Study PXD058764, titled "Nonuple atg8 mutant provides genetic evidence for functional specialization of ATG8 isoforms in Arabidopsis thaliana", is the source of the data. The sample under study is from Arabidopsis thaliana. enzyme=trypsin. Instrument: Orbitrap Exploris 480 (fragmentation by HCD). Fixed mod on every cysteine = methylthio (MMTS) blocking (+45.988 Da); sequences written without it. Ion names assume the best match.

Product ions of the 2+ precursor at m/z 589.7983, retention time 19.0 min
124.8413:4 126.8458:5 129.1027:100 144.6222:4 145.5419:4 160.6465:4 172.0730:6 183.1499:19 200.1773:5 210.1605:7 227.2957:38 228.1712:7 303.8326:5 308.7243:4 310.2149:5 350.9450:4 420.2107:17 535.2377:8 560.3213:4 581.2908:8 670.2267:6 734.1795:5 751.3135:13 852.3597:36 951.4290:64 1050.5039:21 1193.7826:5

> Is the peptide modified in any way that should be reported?
Nope.

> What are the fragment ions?
y1-H2O+ 129.1027; a2+ 200.1773; b2-H2O+ 210.1605; b2+ 228.1712; b3-NH3+ 310.2149; y4+ 420.2107; y5+ 535.2377; prec-NH3++ 581.2908; y7+ 751.3135; y8+ 852.3597; y9+ 951.4290; y10+ 1050.5039

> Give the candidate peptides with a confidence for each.
  KVVTTDDGSEK (confidence 0.99)

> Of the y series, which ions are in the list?
y4, y5, y7, y8, y9 and y10.